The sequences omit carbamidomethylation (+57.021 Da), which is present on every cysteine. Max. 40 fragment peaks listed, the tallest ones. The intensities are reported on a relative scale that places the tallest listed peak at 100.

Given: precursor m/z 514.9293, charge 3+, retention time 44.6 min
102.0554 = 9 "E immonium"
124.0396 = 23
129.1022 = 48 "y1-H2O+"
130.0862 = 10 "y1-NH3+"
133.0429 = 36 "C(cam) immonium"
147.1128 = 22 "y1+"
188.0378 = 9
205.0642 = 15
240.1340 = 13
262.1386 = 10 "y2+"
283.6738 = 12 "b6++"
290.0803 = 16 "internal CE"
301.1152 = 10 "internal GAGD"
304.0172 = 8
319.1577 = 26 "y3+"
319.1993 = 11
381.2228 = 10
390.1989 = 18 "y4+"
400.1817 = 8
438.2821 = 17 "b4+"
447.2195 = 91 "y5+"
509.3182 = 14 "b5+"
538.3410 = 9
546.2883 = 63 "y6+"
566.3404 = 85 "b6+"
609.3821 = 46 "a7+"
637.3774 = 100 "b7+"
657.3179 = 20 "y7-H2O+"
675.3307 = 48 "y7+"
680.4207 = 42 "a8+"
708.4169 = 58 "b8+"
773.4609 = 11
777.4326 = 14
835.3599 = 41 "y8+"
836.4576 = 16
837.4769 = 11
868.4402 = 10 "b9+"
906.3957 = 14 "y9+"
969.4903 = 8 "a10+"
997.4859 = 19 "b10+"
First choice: RPALAGAACEVGAGDK
Confidence: very strong
Modifications: only the fixed ones
Calculated monoisotopic mass: 1541.7620 Da
Bond coverage: 12 of 15
Order taken from the database: R1-L4

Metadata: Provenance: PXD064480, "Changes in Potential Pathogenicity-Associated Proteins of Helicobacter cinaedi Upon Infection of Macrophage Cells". The sample was obtained from Helicobacter cinaedi CCUG 18818 = ATCC BAA-847. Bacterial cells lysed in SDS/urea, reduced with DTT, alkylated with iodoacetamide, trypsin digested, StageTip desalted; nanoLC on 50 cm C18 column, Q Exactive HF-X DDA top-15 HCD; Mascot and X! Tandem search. The digesting enzyme was trypsin.